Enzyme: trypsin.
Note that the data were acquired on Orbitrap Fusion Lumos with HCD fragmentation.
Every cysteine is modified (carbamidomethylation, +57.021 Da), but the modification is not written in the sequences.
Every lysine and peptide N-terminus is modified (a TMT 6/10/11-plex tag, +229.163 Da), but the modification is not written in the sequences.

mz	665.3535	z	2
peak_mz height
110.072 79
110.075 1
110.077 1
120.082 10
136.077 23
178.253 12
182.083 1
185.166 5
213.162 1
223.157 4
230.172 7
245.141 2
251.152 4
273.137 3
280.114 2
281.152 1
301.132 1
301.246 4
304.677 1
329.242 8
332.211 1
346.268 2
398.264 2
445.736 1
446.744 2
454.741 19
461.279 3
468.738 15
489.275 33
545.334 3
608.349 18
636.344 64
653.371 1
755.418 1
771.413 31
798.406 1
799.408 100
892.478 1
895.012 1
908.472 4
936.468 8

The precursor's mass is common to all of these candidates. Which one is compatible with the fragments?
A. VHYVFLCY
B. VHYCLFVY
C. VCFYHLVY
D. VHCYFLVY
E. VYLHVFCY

Option C. Matched b and y ions stand at 2 for A, 3 for B, 8 for C, 5 for D and 2 for E.

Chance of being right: 0.99
Fragment matches:
182.083 → y1
281.152 → y2
329.242 → b1
489.275 → b2
636.344 → b3
799.408 → b4
936.468 → b5
468.738 → b5²⁺
301.246 → a1
461.279 → a2
608.349 → a3
771.413 → a4
908.472 → a5
185.166 → internal LV-CO
213.162 → internal LV
223.157 → internal HL-CO
251.152 → internal HL
273.137 → internal YH-CO
301.132 → internal YH
110.072 → Imm-H
120.082 → Imm-F
136.077 → Imm-Y
230.172 → cleaved tag